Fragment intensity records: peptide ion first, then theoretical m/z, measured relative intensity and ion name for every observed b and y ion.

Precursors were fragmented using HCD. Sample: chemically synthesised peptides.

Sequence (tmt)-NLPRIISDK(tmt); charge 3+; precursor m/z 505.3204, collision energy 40
344.213 61 b1
355.729 45 b4++
376.276 81 y1
412.271 5 b5++
457.297 100 b2
468.813 4 b6++
480.806 1 y6++
491.303 25 y2
512.329 6 b7++
529.332 16 y7++
554.350 3 b3
569.843 58 b8++
578.335 99 y3
585.874 10 y8++
691.419 43 y4
710.451 2 b4
804.503 21 y5
823.535 2 b5
936.619 1 b6
1023.651 2 b7
1057.657 2 y7
1138.678 4 b8

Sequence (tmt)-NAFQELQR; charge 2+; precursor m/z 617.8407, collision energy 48
175.119 82 y1
303.178 12 y2
344.213 64 b1
415.250 100 b2
416.262 42 y3
545.304 8 y4
562.319 57 b3
673.363 6 y5
690.377 33 b4
819.420 17 b5
820.431 11 y6
891.468 3 y7

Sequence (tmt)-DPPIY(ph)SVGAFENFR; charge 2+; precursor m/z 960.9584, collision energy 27
322.187 1 y2
345.197 100 b1
436.230 3 y3
442.250 2 b2
565.273 1 y4
652.387 1 b4
712.341 2 y5
740.337 2 y12++
788.863 31 y13++
840.400 3 y7
1081.517 1 b7
1269.530 1 y10
1485.686 1 b11
1576.720 34 y13

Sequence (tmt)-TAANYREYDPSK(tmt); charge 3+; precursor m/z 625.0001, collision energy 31
280.684 3 y3++
331.218 2 b1
376.276 4 y1
402.255 1 b2
453.753 3 b6++
463.308 2 y2
473.292 2 b3
518.275 1 b7++
560.361 70 y3
587.335 3 b4
599.806 1 b8++
657.320 100 b9++
675.387 2 y4
750.398 1 b5
771.891 1 y11++
838.451 1 y5
967.493 1 y6

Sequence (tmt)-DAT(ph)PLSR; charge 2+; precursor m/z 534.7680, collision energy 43
175.119 100 y1
262.151 16 y2
345.197 46 b1
416.234 20 b2
472.288 77 y4

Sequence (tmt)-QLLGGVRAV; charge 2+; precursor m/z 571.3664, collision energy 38
118.086 9 y1
189.123 19 y2
345.224 5 y3
358.229 87 b1
444.293 3 y4
471.313 55 b2
477.308 100 b7++
501.314 6 y5
512.827 20 b8++
558.336 42 y6
584.397 57 b3
641.418 28 b4
671.420 49 y7
698.440 69 b5
784.504 72 y8
797.508 40 b6

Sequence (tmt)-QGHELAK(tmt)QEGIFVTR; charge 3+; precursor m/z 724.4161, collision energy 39
120.081 18 imm(F)
175.119 100 y1
276.167 17 y2
276.658 15 b3++
341.180 24 b4++
358.229 43 b1
375.235 7 y3
397.722 10 b5++
415.250 28 b2
433.240 6 b6++
522.303 17 y4
552.309 23 b3
611.869 22 b7++
635.388 4 y5
653.888 10 y9++
675.898 11 b8++
681.352 35 b4
689.406 12 y10++
692.409 51 y6
740.420 19 b9++
745.948 22 y11++
768.930 36 b10++
794.436 18 b5
810.470 17 y12++
821.452 17 y7
825.472 29 b11++
865.473 12 b6
878.999 9 y13++
899.007 14 b12++
907.510 33 y14++
948.541 5 b13++
949.510 17 y8
999.065 20 b14++

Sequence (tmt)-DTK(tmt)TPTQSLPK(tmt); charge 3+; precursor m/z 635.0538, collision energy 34
237.168 4 y2++
345.197 14 b1
376.276 9 y1
402.255 7 b3++
446.245 3 b2
452.779 19 b4++
473.328 100 y2
500.305 1 y7++
550.829 2 y8++
551.829 15 b6++
586.413 9 y3
615.858 25 b7++
659.374 33 b8++
673.445 17 y4
715.916 22 b9++
779.982 6 y10++
801.503 6 y5
803.503 2 b3
902.551 2 y6
904.550 5 b4
999.604 8 y7
1001.603 2 b5
1430.826 1 b9

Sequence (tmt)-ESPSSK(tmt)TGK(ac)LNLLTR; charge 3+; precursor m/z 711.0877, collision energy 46
175.119 83 y1
276.167 17 y2
359.213 100 b1
389.251 15 y3
446.245 54 b2
502.335 14 y4
537.813 16 b6++
588.337 10 b7++
616.378 21 y5
616.848 16 b8++
630.330 11 b4
701.901 34 b9++
717.362 10 b5
729.462 13 y6
758.443 11 b10++
815.464 23 b11++
843.509 7 y13++
887.025 5 y14++
899.567 5 y7
956.589 22 y8
1057.636 19 y9